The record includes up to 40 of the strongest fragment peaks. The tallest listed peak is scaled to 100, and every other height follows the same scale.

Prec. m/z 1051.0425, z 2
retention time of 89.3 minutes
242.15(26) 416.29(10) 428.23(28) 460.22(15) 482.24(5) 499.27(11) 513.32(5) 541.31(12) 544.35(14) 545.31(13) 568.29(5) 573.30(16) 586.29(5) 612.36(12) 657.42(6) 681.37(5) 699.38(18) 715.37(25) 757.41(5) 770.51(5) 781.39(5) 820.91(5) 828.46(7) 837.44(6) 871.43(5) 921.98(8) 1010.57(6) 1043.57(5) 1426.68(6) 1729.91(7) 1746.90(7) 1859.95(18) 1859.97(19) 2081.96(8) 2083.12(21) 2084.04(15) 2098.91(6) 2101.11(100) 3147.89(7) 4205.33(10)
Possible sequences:
- LQWIASPNAYELPSLNER, probable, 90%
Modifications: none
Theoretical neutral mass: 2100.0640 Da
Precursor error: +3.1 ppm
Explained intensity: 33%
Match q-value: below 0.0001
Order taken from the database: L1-Q2, P7-E11, P13-R18
Annotated peaks: b2 at 242.15; b3 at 428.23; QWIA internal at 499.27; b4 at 541.31; b5 at 612.36; b6-H2O at 681.37; b6 at 699.38; y6 at 715.37; y7 at 828.46; y15^2 at 837.44; y16 at 1859.95

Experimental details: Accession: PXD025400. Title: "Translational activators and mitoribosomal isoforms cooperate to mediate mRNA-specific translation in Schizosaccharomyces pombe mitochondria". Organism of origin: Schizosaccharomyces pombe 927. Sample conditions: material: mitochondria; extract: anti-cMyc immunoprecipitate. Enzyme used for proteolysis: trypsin. Recorded on timsTOF Pro.